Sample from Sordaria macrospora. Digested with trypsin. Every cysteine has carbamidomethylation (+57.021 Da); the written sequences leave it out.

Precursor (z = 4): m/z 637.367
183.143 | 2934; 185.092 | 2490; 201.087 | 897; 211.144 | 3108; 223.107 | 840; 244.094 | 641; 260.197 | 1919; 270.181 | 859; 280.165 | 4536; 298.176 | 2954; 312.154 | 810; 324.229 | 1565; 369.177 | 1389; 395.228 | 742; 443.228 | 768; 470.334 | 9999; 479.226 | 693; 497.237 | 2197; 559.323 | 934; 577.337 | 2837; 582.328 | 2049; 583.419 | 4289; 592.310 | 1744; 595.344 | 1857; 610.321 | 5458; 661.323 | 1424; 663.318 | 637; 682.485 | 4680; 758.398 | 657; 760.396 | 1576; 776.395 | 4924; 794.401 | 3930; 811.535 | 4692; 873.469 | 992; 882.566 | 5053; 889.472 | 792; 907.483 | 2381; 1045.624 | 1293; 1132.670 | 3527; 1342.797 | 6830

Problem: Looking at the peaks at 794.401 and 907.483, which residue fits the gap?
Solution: gap=113.082; residue=leucine or isoleucine (L/I); residue mass=113.084

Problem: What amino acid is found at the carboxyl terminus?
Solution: K (lysine).

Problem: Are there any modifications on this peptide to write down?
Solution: No, none to report.

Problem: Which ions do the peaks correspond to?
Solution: 260.197 (y2 +LK); 470.334 (y4 +PI); 583.419 (y5 +L); 682.485 (y6 +V); 811.535 (y7 +E); 882.566 (y8 +A); 1045.624 (y9 +Y); 1132.670 (y10 +S); 1342.797 (y12 +PI); 369.177 (b4); 497.237 (b6 +GA); 610.321 (b7 +I); 794.401 (b9 +PS); 907.483 (b10 +I); 479.226 (b6-18); 592.310 (b7-18); 776.395 (b9-18); 889.472 (b10-18); 582.328 (a7); 185.092 (internal-PS); 201.087 (internal-AE); 211.144 (internal-IP); 244.094 (internal-DGA); 280.165 (internal-IPS-18); 298.176 (internal-IPS); 312.154 (internal-PVD); 324.229 (internal-IPI); 395.228 (internal-PSIP); 595.344 (internal-PSIPSI); 661.323 (internal-PISYAE)

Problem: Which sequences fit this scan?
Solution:
1. GPVDGAIPSIPSIPISYAEVLPILK 99%

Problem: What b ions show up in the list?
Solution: b4, b6, b7, b9 and b10.

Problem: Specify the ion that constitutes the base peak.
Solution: The signal at m/z 470.334 corresponds to y4, namely the last 4 residues (PILK), charge 1+.

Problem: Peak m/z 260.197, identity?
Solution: The ion at m/z 260.197 is y2, corresponding to the last 2 residues (LK), charge 1+.

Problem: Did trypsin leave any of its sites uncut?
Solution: None.